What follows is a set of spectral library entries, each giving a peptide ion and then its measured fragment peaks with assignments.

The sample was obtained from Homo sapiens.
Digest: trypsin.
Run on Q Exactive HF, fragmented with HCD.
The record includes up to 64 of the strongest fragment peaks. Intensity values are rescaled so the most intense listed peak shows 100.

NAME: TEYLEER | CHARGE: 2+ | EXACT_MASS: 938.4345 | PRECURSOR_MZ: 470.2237
mass	RA	assignment
140.070	9
147.076	6
147.113	10
151.558	4
158.092	7	y1-NH3
166.086	6
168.066	8
175.119	20	y1
181.096	6
185.091	9
185.165	6
186.124	9
199.181	7
203.102	42	a2
204.134	6
206.034	4
209.091	8
227.103	7
231.097	31	b2
244.129	34
249.160	10
253.092	6
261.999	5
304.162	10	y2
315.162	5
332.192	6
394.162	7	b3
406.503	6
433.205	24	y3
546.289	33	y4
688.395	11
694.347	11
709.350	100	y5
725.352	15
726.312	14
727.301	7
729.410	8
730.416	14
803.423	19
838.393	9	y6
//
Chance of being right: 0.99

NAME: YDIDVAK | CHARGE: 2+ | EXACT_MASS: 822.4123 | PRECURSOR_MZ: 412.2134
mass	RA	assignment
142.032	1
145.097	1
147.043	9
147.112	19	y1
154.266	1
171.112	1	internal VA
171.148	8
175.118	1
181.768	1
183.111	3
184.072	23
187.107	7	internal DV-CO
191.081	1
197.127	2
199.165	1
200.138	5	y2-H2O
201.122	17	y2-NH3
206.080	1
207.112	8
215.101	5	internal DV
216.065	1
218.149	32	y2
229.118	11	internal DI
233.091	22
234.145	2
251.101	31	a2
262.068	2
279.096	23	b2
279.123	2
286.138	4	internal DVA
300.190	2	y3-NH3
313.662	2
317.216	25	y3
328.185	8	internal IDV
343.232	2
344.143	30	internal DID
372.178	1
394.197	4
399.223	2	internal IDVA
404.175	2
415.217	5	y4-NH3
432.243	26	y4
443.210	12	internal DIDV
454.230	2
456.013	2
456.373	2
463.190	2
486.235	5
507.204	2	b4
514.250	5
518.231	3
537.281	2
545.327	61	y5
545.410	3
589.269	2
596.307	2
642.341	4	y6-H2O
660.352	100	y6
693.307	2
743.343	2
799.354	2
//
Chance of being right: 0.99

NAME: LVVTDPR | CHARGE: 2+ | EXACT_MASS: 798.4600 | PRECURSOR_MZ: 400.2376
mass	RA	assignment
141.102	3
147.113	1
169.097	5
169.133	1
171.149	4	internal VV-CO
175.119	8	y1
185.165	39	a2
197.128	2
199.144	2	internal VV
201.124	2	internal VT
213.160	18	b2
213.180	1
231.170	1
254.160	2	y2-H2O
255.145	3	y2-NH3
268.165	2
272.171	100	y2
298.139	2	internal VTD-H2O
316.149	1	internal VTD
328.224	2
329.226	2
387.198	1	y3
390.720	3
417.245	1
441.245	1
442.279	2
470.235	1	y4-H2O
488.246	6	y4
538.260	1
554.344	1
569.305	1	y5-H2O
571.313	1
587.314	30	y5
602.260	3
686.385	5	y6
//
Chance of being right: 0.99

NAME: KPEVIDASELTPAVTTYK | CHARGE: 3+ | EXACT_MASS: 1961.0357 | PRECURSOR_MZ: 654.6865
mass	RA	assignment
141.102	4
147.113	5	y1
159.928	2
169.097	7	b3-H2O²⁺
185.165	19	internal VI-CO
187.144	6	internal LT-CO
199.072	5
199.107	3	internal TP
213.159	6	internal VI
215.139	9	internal LT
226.157	3	b2
227.103	4	internal PE
229.119	3	internal EV
250.085	3
268.166	3	internal PAV
310.177	5	y2
326.170	5	internal PEV
351.201	5
369.214	4	internal TPAV
390.219	44	y7²⁺
411.223	5	y3
440.743	7	y8²⁺
452.256	4
454.266	8	b4
476.242	8	b9-H2O²⁺
476.744	8	b9-H2O²⁺ iso1
512.270	15	y4
567.354	7	b5
583.312	6	b11-H2O²⁺
592.314	11	b11²⁺
597.311	4
611.342	10	y5
633.323	4	internal PAVTTY
648.680	7	precursor-H2O³⁺
649.015	11	precursor-NH3³⁺
682.374	19	b6
725.322	5
753.414	15	b7
760.375	5
764.414	5
779.429	100	y7
822.436	10	b8-H2O
840.447	11	b8
874.907	19
880.474	26	y8
924.450	4
947.456	6
951.478	10	b9-H2O
969.487	63	b9
982.464	4
993.557	8	y9
1034.490	8
1082.569	15	b10
1104.534	5
1105.527	5
1183.606	9	b11
//
Chance of being right: 0.99

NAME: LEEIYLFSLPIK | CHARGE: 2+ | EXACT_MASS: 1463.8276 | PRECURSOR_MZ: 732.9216
mass	RA	assignment
152.383	11
197.129	14
215.139	67	a2
230.114	13
243.134	100	b2
259.092	15	internal EE
357.249	71	y3
372.175	95	b3
391.177	25
470.330	23	y4
503.396	19
533.838	16
546.211	19
655.505	18
674.104	17
704.431	39	y6
715.288	17
817.517	42	y7
980.579	90	y8
1093.660	36	y9
1222.714	46	y10
1351.723	28
//
Chance of being right: 0.99